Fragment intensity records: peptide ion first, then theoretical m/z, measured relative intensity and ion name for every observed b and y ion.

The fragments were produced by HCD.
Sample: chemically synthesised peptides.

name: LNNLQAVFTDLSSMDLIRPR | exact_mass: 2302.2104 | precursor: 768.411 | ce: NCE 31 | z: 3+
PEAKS
175.119 | 12 (y(1)); 228.134 | 42 (b(2)); 271.182 | 1 (y(4)^2+); 272.172 | 11 (y(2))
327.724 | 3 (y(5)^2+); 342.177 | 41 (b(3)); 428.273 | 4 (y(3)); 455.261 | 7 (b(4))
537.790 | 3 (y(9)^2+); 583.320 | 2 (b(5)); 594.332 | 31 (y(10)^2+); 651.845 | 4 (y(11)^2+)
654.441 | 18 (y(5)); 702.369 | 16 (y(12)^2+); 775.903 | 41 (y(13)^2+); 825.438 | 46 (y(14)^2+)
860.956 | 100 (y(15)^2+); 900.494 | 4 (b(8)); 900.508 | 4 (y(7)); 924.985 | 83 (y(16)^2+)
981.527 | 30 (y(17)^2+); 1038.549 | 30 (y(18)^2+); 1074.572 | 4 (y(9)); 1095.570 | 9 (y(19)^2+)
1187.656 | 6 (y(10)); 1534.757 | 3 (b(14))

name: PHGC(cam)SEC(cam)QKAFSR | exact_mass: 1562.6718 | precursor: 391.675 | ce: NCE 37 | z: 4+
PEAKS
118.063 | 5 (b(2)^2+); 175.119 | 45 (y(1)); 235.119 | 98 (b(2)); 262.151 | 36 (y(2))
292.140 | 24 (b(3)); 409.219 | 54 (y(3)); 448.724 | 5 (y(7)^2+); 452.171 | 8 (b(4))
480.257 | 100 (y(4)); 539.203 | 6 (b(5)); 608.352 | 49 (y(5)); 736.410 | 14 (y(6))

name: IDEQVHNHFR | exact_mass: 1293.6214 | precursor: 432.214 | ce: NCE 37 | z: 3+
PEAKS
175.119 | 41 (y(1)); 229.118 | 10 (b(2)); 230.127 | 1 (y(3)^2+); 287.148 | 3 (y(4)^2+)
322.187 | 31 (y(2)); 355.678 | 44 (y(5)^2+); 361.677 | 1 (b(6)^2+); 405.212 | 9 (y(6)^2+)
459.246 | 39 (y(3)); 469.241 | 3 (y(7)^2+); 486.219 | 1 (b(4)); 533.763 | 4 (y(8)^2+)
573.289 | 82 (y(4)); 591.276 | 9 (y(9)^2+); 710.348 | 100 (y(5)); 809.417 | 35 (y(6))
937.475 | 9 (y(7))

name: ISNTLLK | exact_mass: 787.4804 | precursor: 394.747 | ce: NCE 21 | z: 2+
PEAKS
201.123 | 53 (b(2)); 294.689 | 6 (y(5)^2+); 338.205 | 9 (y(6)^2+); 588.372 | 66 (y(5))
675.404 | 100 (y(6))

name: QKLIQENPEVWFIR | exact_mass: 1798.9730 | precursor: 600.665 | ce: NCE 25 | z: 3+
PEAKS
175.119 | 7 (y(1)); 218.139 | 1 (y(3)^2+); 257.161 | 2 (b(2)); 288.203 | 6 (y(2))
306.197 | 1 (b(5)^2+); 311.179 | 6 (y(4)^2+); 360.713 | 4 (y(5)^2+); 370.245 | 5 (b(3))
370.719 | 3 (b(6)^2+); 427.740 | 9 (b(7)^2+); 435.271 | 25 (y(3)); 473.761 | 100 (y(7)^2+)
476.267 | 3 (b(8)^2+); 483.329 | 6 (b(4)); 530.782 | 5 (y(8)^2+); 540.788 | 12 (b(9)^2+)
590.322 | 4 (b(10)^2+); 611.388 | 5 (b(5)); 621.351 | 73 (y(4)); 659.333 | 2 (y(10)^2+)
683.362 | 1 (b(11)^2+); 715.875 | 1 (y(11)^2+); 720.419 | 57 (y(5)); 740.430 | 8 (b(6))
756.896 | 1 (b(12)^2+); 772.417 | 1 (y(12)^2+); 836.464 | 9 (y(13)^2+); 849.462 | 15 (y(6))
854.473 | 19 (b(7)); 946.515 | 54 (y(7)); 1060.557 | 4 (y(8)); 1080.568 | 4 (b(9))
1179.637 | 2 (b(10)); 1189.600 | 2 (y(9))

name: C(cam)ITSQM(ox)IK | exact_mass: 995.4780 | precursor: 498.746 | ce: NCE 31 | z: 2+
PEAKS
147.113 | 9 (y(1)); 260.197 | 3 (y(2)); 274.122 | 21 (b(2)); 362.189 | 1 (y(6)^2+)
375.170 | 5 (b(3)); 407.232 | 4 (y(3)); 535.291 | 5 (y(4)); 622.323 | 20 (y(5))
723.371 | 100 (y(6)); 836.455 | 5 (y(7)); 850.380 | 1 (b(7))

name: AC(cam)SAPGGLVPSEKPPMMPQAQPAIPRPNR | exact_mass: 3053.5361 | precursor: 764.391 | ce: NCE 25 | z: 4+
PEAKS
175.119 | 2 (y(1)); 232.075 | 21 (b(2)); 319.107 | 10 (b(3)); 390.144 | 8 (b(4))
600.984 | 5 (y(16)^3+); 672.878 | 5 (y(12)^2+); 714.324 | 2 (b(8)); 748.058 | 37 (y(20)^3+)
781.080 | 11 (y(21)^3+); 813.392 | 3 (b(9)); 856.789 | 5 (y(24)^3+); 889.140 | 100 (y(25)^3+)
890.450 | 28 (b(26)^3+); 900.972 | 14 (y(16)^2+); 912.819 | 7 (y(26)^3+); 941.830 | 27 (y(27)^3+)
1121.583 | 27 (y(20)^2+); 1171.117 | 3 (y(21)^2+)

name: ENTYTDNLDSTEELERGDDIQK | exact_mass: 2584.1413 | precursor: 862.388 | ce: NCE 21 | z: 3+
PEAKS
147.113 | 2 (y(1)); 244.093 | 16 (b(2)); 275.171 | 1 (y(2)); 345.140 | 14 (b(3))
388.255 | 4 (y(3)); 416.220 | 1 (y(7)^2+); 480.741 | 1 (y(8)^2+); 503.282 | 2 (y(4))
508.204 | 5 (b(4)); 537.283 | 2 (y(9)^2+); 601.804 | 2 (y(10)^2+); 609.251 | 2 (b(5))
666.326 | 2 (y(11)^2+); 675.331 | 1 (y(6)); 716.849 | 3 (y(12)^2+); 724.278 | 2 (b(6))
760.365 | 11 (y(13)^2+); 817.879 | 35 (y(14)^2+); 831.432 | 1 (y(7)); 838.321 | 1 (b(7))
874.421 | 18 (y(15)^2+); 931.442 | 23 (y(16)^2+); 951.405 | 1 (b(8)); 988.956 | 51 (y(17)^2+)
1039.480 | 100 (y(18)^2+); 1066.432 | 1 (b(9)); 1073.559 | 1 (y(9)); 1099.454 | 1 (b(19)^2+)
1121.011 | 32 (y(19)^2+); 1171.535 | 26 (y(20)^2+)

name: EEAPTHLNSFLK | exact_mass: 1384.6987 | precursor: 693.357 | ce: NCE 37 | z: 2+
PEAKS
147.113 | 84 (y(1)); 259.092 | 100 (b(2)); 260.197 | 44 (y(2)); 330.130 | 6 (b(3))
407.265 | 8 (y(3)); 429.745 | 59 (y(7)^2+); 480.269 | 27 (y(8)^2+); 494.297 | 19 (y(4))
528.795 | 43 (y(9)^2+); 564.314 | 17 (y(10)^2+); 608.340 | 61 (y(5)); 665.289 | 20 (b(6))
721.424 | 66 (y(6)); 778.373 | 16 (b(7)); 858.483 | 55 (y(7)); 892.416 | 13 (b(8))
959.531 | 47 (y(8)); 979.448 | 16 (b(9)); 1056.584 | 57 (y(9)); 1126.516 | 6 (b(10))
1127.621 | 14 (y(10))

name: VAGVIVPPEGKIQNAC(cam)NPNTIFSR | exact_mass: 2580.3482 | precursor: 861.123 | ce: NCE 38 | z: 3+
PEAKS
171.113 | 28 (b(2)); 175.119 | 13 (y(1)); 228.134 | 100 (b(3)); 262.151 | 8 (y(2))
327.203 | 57 (b(4)); 369.201 | 1 (y(6)^2+); 409.219 | 18 (y(3)); 417.727 | 2 (y(7)^2+)
440.287 | 23 (b(5)); 522.303 | 8 (y(4)); 539.355 | 2 (b(6)); 623.351 | 8 (y(5))
737.394 | 3 (y(6)); 831.923 | 1 (y(14)^2+); 834.447 | 27 (y(7)); 860.433 | 2 (y(15)^2+)
924.955 | 1 (y(16)^2+); 948.490 | 8 (y(8)); 973.481 | 8 (y(17)^2+); 1022.007 | 29 (y(18)^2+)
1108.520 | 10 (y(9)); 1179.557 | 10 (y(10)); 1293.600 | 12 (y(11)); 1421.659 | 18 (y(12))
1534.743 | 10 (y(13)); 1662.838 | 1 (y(14)); 1719.859 | 3 (y(15)); 1848.902 | 1 (y(16))
1945.955 | 2 (y(17))

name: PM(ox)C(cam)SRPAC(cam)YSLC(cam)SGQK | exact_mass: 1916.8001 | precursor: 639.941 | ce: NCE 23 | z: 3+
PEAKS
147.113 | 9 (y(1)); 245.095 | 30 (b(2)); 324.633 | 5 (b(5)^2+); 332.193 | 4 (y(3))
373.160 | 3 (b(6)^2+); 405.126 | 5 (b(3)); 408.678 | 5 (b(7)^2+); 419.225 | 4 (y(4))
488.694 | 9 (b(8)^2+); 551.736 | 3 (y(9)^2+); 570.225 | 12 (b(9)^2+); 579.255 | 11 (y(5))
613.741 | 12 (b(10)^2+); 635.781 | 7 (y(11)^2+); 648.259 | 3 (b(5)); 670.283 | 7 (b(11)^2+)
692.340 | 7 (y(6)); 713.832 | 4 (y(12)^2+); 750.299 | 6 (b(12)^2+); 757.348 | 13 (y(13)^2+)
779.372 | 11 (y(7)); 793.815 | 4 (b(13)^2+); 837.363 | 100 (y(14)^2+); 886.355 | 12 (b(15)^2+)
910.881 | 42 (y(15)^2+); 942.435 | 6 (y(8)); 1139.443 | 3 (b(9)); 1270.555 | 4 (y(11))

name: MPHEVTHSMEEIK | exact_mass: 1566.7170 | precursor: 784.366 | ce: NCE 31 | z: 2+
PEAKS
147.113 | 15 (y(1)); 229.101 | 2 (b(2)); 260.197 | 17 (y(2)); 366.159 | 12 (b(3))
389.239 | 4 (y(3)); 437.210 | 1 (y(7)^2+); 460.208 | 4 (b(8)^2+); 495.202 | 7 (b(4))
518.282 | 5 (y(4)); 537.268 | 1 (y(9)^2+); 590.250 | 10 (b(10)^2+); 594.270 | 4 (b(5))
601.790 | 4 (y(10)^2+); 649.323 | 4 (y(5)); 654.771 | 20 (b(11)^2+); 670.319 | 100 (y(11)^2+)
695.318 | 3 (b(6)); 711.313 | 2 (b(12)^2+); 718.846 | 29 (y(12)^2+); 736.355 | 14 (y(6))
832.377 | 3 (b(7)); 873.413 | 13 (y(7)); 919.409 | 2 (b(8)); 974.461 | 24 (y(8))
1050.450 | 1 (b(9)); 1073.530 | 31 (y(9)); 1179.492 | 3 (b(10)); 1202.572 | 24 (y(10))
1308.535 | 8 (b(11)); 1339.631 | 14 (y(11)); 1421.619 | 2 (b(12)); 1436.684 | 2 (y(12))

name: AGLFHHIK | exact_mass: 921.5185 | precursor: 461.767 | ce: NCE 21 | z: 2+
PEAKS
129.066 | 8 (b(2)); 147.113 | 66 (y(1)); 242.150 | 47 (b(3)); 260.197 | 33 (y(2))
267.661 | 2 (y(4)^2+); 341.195 | 37 (y(5)^2+); 388.714 | 9 (b(7)^2+); 389.218 | 13 (b(4))
397.256 | 44 (y(3)); 397.737 | 78 (y(6)^2+); 426.248 | 100 (y(7)^2+); 526.277 | 26 (b(5))
534.315 | 76 (y(4)); 663.336 | 44 (b(6)); 681.383 | 87 (y(5)); 776.420 | 67 (b(7))
851.489 | 6 (y(7))

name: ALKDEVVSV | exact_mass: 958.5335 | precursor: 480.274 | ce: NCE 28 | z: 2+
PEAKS
118.086 | 23 (y(1)); 185.128 | 5 (b(2)); 205.118 | 100 (y(2)); 304.187 | 3 (y(3))
313.223 | 1 (b(3)); 328.684 | 2 (b(6)^2+); 421.735 | 4 (b(8)^2+); 428.250 | 5 (b(4))
557.293 | 9 (b(5)); 656.361 | 43 (b(6)); 755.430 | 40 (b(7)); 775.420 | 11 (y(7))
842.462 | 9 (b(8))